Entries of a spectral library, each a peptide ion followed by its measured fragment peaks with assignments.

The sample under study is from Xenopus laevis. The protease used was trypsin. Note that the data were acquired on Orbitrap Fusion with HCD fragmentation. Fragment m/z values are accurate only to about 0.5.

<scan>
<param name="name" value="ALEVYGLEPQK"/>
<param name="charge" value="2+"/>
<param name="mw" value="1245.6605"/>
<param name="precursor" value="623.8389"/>
<ions>
<pt mz="129.1" y="43" label="y1-H2O"/>
<pt mz="136.1" y="40" label="imm. Y"/>
<pt mz="147.2" y="28" label="y1"/>
<pt mz="157.0" y="100" label="a2"/>
<pt mz="185.2" y="90" label="b2"/>
<pt mz="187.1" y="42"/>
<pt mz="201.2" y="28"/>
<pt mz="226.0" y="28"/>
<pt mz="242.2" y="15"/>
<pt mz="243.1" y="24"/>
<pt mz="244.2" y="21"/>
<pt mz="258.1" y="16" label="y2-NH3"/>
<pt mz="314.1" y="52" label="b3"/>
<pt mz="330.1" y="10"/>
<pt mz="341.3" y="11"/>
<pt mz="354.1" y="11" label="y3-H2O"/>
<pt mz="372.1" y="81" label="y3"/>
<pt mz="373.1" y="28" label="y3 13C"/>
<pt mz="413.3" y="14" label="b4"/>
<pt mz="414.1" y="9"/>
<pt mz="443.2" y="21"/>
<pt mz="449.5" y="9"/>
<pt mz="483.1" y="16"/>
<pt mz="485.2" y="11"/>
<pt mz="501.2" y="17" label="y4"/>
<pt mz="534.3" y="10"/>
<pt mz="541.3" y="12"/>
<pt mz="572.3" y="11"/>
<pt mz="577.2" y="10"/>
<pt mz="596.5" y="10"/>
<pt mz="614.4" y="14" label="y5"/>
<pt mz="615.4" y="16"/>
<pt mz="671.3" y="45" label="y6"/>
<pt mz="672.4" y="16" label="y6 13C"/>
<pt mz="705.3" y="20"/>
<pt mz="706.4" y="22"/>
<pt mz="724.5" y="14"/>
<pt mz="788.4" y="19"/>
<pt mz="791.4" y="12"/>
<pt mz="792.5" y="15"/>
<pt mz="828.5" y="10"/>
<pt mz="834.4" y="63" label="y7"/>
<pt mz="835.3" y="36" label="y7 13C"/>
<pt mz="884.0" y="11"/>
<pt mz="890.4" y="9"/>
<pt mz="891.6" y="14"/>
<pt mz="904.5" y="7"/>
<pt mz="907.4" y="13"/>
<pt mz="916.3" y="6"/>
<pt mz="933.4" y="30" label="y8"/>
<pt mz="934.5" y="20" label="y8 13C"/>
<pt mz="985.3" y="6"/>
<pt mz="1003.4" y="11"/>
<pt mz="1004.5" y="19"/>
<pt mz="1020.5" y="10"/>
<pt mz="1062.6" y="23" label="y9"/>
<pt mz="1063.5" y="25"/>
<pt mz="1068.5" y="10"/>
<pt mz="1110.3" y="3"/>
<pt mz="1114.5" y="5"/>
<pt mz="1132.5" y="14"/>
<pt mz="1133.4" y="3"/>
<pt mz="1134.5" y="5"/>
<pt mz="1140.4" y="3"/>
</ions>
</scan>
Estimated probability: 0.99